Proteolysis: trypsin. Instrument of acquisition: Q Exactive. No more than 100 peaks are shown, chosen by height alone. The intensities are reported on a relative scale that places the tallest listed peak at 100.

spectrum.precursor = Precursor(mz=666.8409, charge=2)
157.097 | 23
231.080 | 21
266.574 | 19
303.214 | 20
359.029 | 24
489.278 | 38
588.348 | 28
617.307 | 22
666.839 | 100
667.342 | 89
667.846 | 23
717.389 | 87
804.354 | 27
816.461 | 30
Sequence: VGGSSEVEVGERK
Probability: 99%
Lower-ranked matches: -
Molecular formula: C54H93N17O22
Precursor error: -0.6 ppm
Matched intensity: 83%
Backbone bonds with an ion: 7 of 12
Marked peaks: 303.214 (y2), 489.278 (y4), 588.348 (y5), 717.389 (y6), 816.461 (y7), 617.307 (y12^2), 157.097 (b2), 666.839 (p^2), 667.342 (p^2 isotope), 667.846 (p^2 2nd isotope)